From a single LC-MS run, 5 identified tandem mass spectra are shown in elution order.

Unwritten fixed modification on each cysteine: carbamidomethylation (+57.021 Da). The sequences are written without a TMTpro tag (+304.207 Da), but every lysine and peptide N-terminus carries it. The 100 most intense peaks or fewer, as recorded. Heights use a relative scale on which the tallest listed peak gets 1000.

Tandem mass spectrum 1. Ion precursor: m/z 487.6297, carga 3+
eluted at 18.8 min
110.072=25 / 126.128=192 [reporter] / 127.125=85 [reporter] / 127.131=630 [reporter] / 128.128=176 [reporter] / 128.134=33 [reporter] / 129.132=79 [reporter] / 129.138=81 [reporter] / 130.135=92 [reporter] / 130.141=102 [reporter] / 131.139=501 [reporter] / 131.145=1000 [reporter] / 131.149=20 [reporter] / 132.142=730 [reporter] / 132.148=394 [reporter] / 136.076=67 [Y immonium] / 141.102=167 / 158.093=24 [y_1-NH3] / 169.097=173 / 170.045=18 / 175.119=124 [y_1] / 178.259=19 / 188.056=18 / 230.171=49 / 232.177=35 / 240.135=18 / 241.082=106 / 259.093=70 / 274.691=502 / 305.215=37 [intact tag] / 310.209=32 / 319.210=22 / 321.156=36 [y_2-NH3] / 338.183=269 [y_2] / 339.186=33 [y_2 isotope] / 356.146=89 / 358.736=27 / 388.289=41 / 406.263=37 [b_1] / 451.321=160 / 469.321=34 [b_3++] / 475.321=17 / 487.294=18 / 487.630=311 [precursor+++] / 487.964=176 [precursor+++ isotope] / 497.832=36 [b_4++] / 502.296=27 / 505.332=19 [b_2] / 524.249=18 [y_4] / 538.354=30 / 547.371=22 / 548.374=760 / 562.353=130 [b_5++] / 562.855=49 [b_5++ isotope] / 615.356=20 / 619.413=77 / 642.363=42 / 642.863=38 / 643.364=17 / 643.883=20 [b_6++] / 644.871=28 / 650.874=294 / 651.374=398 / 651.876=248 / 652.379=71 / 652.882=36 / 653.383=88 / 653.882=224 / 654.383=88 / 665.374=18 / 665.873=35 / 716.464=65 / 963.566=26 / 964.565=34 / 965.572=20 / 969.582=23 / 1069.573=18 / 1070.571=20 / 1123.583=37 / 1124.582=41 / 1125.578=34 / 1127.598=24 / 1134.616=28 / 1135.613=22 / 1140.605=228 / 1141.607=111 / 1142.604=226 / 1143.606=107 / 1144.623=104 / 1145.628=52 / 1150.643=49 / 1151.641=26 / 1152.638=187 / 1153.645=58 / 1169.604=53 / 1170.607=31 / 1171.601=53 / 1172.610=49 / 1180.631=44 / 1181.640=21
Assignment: TVKGEYR (fairly high)
Mass error: +2.0 ppm
Bond coverage: 6 of 6
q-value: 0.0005
Precursor neutral mass: 1459.867 Da

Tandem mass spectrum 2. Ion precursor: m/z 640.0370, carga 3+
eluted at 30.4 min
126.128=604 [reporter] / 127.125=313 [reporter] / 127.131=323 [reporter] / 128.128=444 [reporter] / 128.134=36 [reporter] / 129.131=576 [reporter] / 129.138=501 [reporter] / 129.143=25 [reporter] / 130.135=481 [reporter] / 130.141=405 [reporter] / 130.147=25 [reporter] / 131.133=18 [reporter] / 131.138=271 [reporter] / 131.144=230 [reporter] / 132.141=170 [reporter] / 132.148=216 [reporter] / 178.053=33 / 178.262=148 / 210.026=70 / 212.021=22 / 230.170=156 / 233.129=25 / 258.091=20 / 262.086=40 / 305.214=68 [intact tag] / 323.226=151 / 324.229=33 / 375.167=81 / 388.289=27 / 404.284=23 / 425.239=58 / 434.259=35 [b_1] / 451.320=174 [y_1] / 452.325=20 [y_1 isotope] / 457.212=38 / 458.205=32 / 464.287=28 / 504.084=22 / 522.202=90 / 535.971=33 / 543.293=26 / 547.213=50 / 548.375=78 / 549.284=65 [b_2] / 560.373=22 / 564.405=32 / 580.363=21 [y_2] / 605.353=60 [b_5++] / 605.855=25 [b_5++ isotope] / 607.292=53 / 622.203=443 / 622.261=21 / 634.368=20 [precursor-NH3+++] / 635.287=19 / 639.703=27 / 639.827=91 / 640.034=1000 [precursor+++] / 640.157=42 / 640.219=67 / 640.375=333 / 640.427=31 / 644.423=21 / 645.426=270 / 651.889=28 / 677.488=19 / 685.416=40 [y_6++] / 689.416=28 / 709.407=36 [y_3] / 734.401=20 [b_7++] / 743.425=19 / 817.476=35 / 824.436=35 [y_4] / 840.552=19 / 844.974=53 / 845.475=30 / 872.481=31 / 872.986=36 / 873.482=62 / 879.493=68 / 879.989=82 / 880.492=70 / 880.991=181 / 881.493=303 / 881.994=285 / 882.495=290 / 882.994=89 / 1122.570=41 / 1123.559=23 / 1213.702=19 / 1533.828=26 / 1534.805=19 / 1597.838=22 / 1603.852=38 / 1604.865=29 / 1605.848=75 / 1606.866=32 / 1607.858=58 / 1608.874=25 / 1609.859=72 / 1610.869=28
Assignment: EDIKDEEK (fairly high)
Mass error: +0.8 ppm
Bond coverage: 6 of 7
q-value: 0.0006
Precursor neutral mass: 1917.089 Da

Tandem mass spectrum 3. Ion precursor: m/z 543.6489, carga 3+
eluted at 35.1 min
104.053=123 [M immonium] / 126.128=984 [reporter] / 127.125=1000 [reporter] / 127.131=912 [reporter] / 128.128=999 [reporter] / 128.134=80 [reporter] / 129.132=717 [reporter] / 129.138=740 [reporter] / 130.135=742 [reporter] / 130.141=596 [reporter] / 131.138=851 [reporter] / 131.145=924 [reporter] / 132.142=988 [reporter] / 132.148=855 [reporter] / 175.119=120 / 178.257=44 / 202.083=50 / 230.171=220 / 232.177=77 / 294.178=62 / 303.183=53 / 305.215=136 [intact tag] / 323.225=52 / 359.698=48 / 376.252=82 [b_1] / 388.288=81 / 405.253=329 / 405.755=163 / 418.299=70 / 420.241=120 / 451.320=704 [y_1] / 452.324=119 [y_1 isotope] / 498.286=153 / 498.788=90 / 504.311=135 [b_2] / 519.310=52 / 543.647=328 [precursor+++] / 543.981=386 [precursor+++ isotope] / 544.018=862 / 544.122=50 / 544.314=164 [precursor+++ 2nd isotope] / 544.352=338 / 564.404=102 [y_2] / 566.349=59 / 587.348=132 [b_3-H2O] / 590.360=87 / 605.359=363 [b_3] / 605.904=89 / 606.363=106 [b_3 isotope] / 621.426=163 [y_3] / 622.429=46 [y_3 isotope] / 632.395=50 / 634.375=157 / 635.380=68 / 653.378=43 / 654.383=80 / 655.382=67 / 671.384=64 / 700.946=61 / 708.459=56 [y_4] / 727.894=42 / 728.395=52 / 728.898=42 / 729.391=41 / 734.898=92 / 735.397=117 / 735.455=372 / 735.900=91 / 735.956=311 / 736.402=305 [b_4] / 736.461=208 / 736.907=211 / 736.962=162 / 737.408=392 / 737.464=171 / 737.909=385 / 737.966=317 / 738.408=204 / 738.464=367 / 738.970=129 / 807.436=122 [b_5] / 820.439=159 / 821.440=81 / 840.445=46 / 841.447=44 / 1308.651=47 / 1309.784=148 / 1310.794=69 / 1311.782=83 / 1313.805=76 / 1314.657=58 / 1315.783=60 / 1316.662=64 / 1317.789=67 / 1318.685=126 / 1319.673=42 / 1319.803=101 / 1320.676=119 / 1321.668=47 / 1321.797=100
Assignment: AQTMANSGIK (high)
Mass error: +2.2 ppm
Bond coverage: 9 of 9
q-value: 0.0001
Precursor neutral mass: 1627.925 Da

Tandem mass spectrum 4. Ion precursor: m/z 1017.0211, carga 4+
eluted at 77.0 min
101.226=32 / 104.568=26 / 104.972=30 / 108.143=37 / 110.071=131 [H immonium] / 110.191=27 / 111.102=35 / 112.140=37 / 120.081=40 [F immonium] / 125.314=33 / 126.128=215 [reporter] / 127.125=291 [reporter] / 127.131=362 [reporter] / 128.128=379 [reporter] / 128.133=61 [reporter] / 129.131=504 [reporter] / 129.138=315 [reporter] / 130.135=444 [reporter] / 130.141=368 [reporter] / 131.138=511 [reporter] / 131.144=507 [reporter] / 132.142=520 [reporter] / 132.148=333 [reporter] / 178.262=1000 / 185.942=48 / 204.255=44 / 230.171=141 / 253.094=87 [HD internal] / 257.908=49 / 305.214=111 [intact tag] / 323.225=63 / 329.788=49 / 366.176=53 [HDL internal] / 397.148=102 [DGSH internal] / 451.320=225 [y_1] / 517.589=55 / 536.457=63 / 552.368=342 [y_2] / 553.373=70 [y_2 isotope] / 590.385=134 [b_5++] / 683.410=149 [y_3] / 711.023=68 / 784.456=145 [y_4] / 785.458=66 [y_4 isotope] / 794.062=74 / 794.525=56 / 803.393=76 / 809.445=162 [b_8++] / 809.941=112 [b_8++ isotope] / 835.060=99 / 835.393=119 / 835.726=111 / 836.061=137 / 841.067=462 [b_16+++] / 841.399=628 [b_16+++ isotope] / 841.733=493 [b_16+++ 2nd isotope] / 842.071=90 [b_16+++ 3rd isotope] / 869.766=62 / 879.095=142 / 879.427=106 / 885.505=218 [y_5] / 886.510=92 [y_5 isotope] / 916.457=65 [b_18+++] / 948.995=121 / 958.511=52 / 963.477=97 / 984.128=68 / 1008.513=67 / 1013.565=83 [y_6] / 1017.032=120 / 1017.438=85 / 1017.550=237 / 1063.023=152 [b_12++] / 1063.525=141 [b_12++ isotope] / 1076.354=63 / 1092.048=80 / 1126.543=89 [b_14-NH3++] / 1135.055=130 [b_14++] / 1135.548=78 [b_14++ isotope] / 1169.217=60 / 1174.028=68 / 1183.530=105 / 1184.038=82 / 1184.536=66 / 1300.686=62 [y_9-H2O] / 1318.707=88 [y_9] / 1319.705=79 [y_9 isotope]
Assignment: TIKVECYDYDNDGSHDLIGTFQTTMTK (fairly high)
Mass error: +5.5 ppm
Bond coverage: 12 of 26
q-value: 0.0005
Precursor neutral mass: 4064.055 Da

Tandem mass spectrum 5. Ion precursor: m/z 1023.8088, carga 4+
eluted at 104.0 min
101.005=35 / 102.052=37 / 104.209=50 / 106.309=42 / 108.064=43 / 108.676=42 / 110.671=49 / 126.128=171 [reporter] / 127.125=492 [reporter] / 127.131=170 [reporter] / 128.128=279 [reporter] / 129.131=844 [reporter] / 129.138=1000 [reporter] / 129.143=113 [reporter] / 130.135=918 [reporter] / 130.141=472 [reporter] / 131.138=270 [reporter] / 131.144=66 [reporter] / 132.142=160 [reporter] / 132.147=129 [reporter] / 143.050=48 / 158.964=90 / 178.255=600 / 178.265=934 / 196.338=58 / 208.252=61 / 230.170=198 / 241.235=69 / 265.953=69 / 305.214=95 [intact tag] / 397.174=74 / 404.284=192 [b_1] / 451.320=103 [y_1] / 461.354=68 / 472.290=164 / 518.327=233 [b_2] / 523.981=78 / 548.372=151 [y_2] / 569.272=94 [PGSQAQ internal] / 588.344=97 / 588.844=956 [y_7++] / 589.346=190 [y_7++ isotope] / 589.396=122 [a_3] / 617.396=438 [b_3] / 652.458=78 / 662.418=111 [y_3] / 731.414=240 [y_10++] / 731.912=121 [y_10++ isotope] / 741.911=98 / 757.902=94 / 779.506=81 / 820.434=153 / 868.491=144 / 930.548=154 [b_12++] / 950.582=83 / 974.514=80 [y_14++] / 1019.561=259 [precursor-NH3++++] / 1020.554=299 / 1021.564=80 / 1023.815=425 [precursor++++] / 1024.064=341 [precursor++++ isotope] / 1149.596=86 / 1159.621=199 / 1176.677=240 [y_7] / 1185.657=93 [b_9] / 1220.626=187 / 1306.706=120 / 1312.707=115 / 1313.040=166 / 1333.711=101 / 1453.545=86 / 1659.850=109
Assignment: VNVPGSQAQLKEVWEELDGLDPNRFNPK (fairly high)
Mass error: -4.9 ppm
Bond coverage: 11 of 27
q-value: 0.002
Precursor neutral mass: 4091.206 Da

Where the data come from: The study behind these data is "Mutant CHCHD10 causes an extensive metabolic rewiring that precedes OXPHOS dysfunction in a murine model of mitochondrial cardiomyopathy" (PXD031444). Organism: Mus musculus. Sample details: material: heart. Protease for the digest: trypsin. Instrument: Orbitrap Fusion Lumos (fragmentation by HCD).